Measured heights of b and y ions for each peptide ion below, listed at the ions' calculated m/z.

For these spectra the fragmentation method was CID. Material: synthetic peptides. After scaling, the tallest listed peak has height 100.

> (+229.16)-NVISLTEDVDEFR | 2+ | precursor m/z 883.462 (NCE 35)
322.187[36%] y2
344.213[34%] b1
443.282[50%] b2
451.230[57%] y3
556.366[47%] b3
566.257[6%] y4
643.398[27%] b4
665.325[100%] y5
756.482[27%] b5
780.352[24%] y6
857.529[16%] b6
909.395[10%] y7
986.572[18%] b7
1010.443[24%] y8
1101.599[91%] b8
1123.527[17%] y9
1200.667[14%] b9
1210.559[62%] y10
1315.694[59%] b10
1323.643[52%] y11
1422.711[22%] y12
1444.737[34%] b11
1591.805[8%] b12

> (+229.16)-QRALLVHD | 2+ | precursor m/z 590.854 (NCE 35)
271.104[11%] y2
358.229[1%] b1
370.172[3%] y3
406.271[4%] b5^2+
455.805[9%] b6^2+
483.256[1%] y4
514.330[3%] b2
524.335[100%] b7^2+
667.377[1%] y6
698.451[3%] b4
811.535[7%] b5
910.604[27%] b6

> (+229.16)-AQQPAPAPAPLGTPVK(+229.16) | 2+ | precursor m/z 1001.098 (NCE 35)
301.207[8%] b1
376.276[30%] y1
429.266[32%] b2
475.344[3%] y2
554.850[4%] y9^2+
557.324[100%] b3
572.397[97%] y3
638.895[7%] y11^2+
654.377[15%] b4
673.445[13%] y4
674.414[4%] y12^2+
722.940[10%] y13^2+
725.414[86%] b5
730.466[30%] y5
786.969[1%] y14^2+
822.467[5%] b6
843.550[6%] y6
850.998[2%] y15^2+
893.504[79%] b7
940.603[89%] y7
990.557[1%] b8
1011.640[3%] y8
1061.594[58%] b9
1108.693[96%] y9
1158.647[1%] b10
1179.730[7%] y10
1271.731[21%] b11
1276.783[89%] y11
1328.752[7%] b12
1347.820[7%] y12
1429.800[36%] b13
1444.873[90%] y13
1572.931[3%] y14
1625.921[12%] b15
1700.990[2%] y15

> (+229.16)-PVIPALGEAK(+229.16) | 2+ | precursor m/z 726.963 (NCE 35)
376.276[5%] y1
426.291[38%] b2
447.313[12%] y2
539.375[58%] b3
576.355[2%] y3
633.377[11%] y4
707.465[4%] b5
746.461[5%] y5
817.498[3%] y6
820.549[5%] b6
877.571[1%] b7
914.551[100%] y7
1006.613[8%] b8
1027.635[11%] y8
1077.651[3%] b9
1126.703[3%] y9

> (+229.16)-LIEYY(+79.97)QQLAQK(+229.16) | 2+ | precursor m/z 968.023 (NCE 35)
343.254[57%] b1
376.276[52%] y1
456.338[75%] b2
472.790[1%] y6^2+
504.334[52%] y2
575.371[81%] y3
585.381[100%] b3
594.305[1%] y7^2+
688.456[48%] y4
748.444[41%] b4
796.900[2%] y10^2+
816.514[32%] y5
944.573[39%] y6
991.474[27%] b5
1119.532[28%] b6
1187.602[35%] y7
1247.591[52%] b7
1350.666[77%] y8
1360.675[69%] b8
1431.712[58%] b9
1479.708[14%] y9
1559.771[44%] b10
1592.792[46%] y10

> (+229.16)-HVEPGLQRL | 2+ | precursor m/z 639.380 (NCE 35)
367.229[27%] b1
375.211[1%] b5^2+
416.262[2%] y3
431.753[2%] b6^2+
466.298[21%] b2
495.782[3%] b7^2+
529.346[1%] y4
573.833[23%] b8^2+
586.367[2%] y5
595.340[100%] b3
683.420[100%] y6
749.414[3%] b5
812.462[21%] y7
862.498[9%] b6
911.531[34%] y8
990.557[4%] b7

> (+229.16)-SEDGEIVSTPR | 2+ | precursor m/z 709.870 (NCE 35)
272.172[4%] y2
317.202[4%] b1
373.219[3%] y3
446.245[12%] b2
460.251[8%] y4
559.320[7%] y5
561.272[100%] b3
618.293[4%] b4
672.404[29%] y6
747.336[36%] b5
801.446[2%] y7
858.468[94%] y8
860.420[26%] b6
959.488[21%] b7
973.495[14%] y9
1046.520[7%] b8
1102.537[7%] y10
1147.568[7%] b9
1244.621[4%] b10

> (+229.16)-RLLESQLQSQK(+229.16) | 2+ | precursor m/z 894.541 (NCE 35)
376.276[42%] y1
386.271[15%] b1
478.790[2%] b6^2+
480.787[1%] y6^2+
499.355[4%] b2
504.334[12%] y2
591.366[41%] y3
599.361[3%] b8^2+
612.439[18%] b3
642.877[2%] b9^2+
645.367[2%] y9^2+
706.907[11%] b10^2+
719.425[27%] y4
741.482[81%] b4
828.514[12%] b5
832.509[29%] y5
956.573[17%] b6
960.568[14%] y6
1047.600[100%] y7
1069.657[18%] b7
1176.642[18%] y8
1197.715[32%] b8
1284.747[8%] b9
1289.726[16%] y9
1402.810[25%] y10
1412.806[31%] b10

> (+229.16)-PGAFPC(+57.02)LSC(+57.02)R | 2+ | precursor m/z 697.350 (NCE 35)
327.223[1%] b1
335.150[4%] y2
384.244[24%] b2
422.182[7%] y3
455.282[57%] b3
534.242[1%] y9^2+
535.266[5%] y4
602.350[100%] b4
792.349[94%] y6
859.433[26%] b6
939.418[46%] y7
972.517[26%] b7
1010.455[13%] y8
1059.549[21%] b8
1067.476[18%] y9
1219.580[17%] b9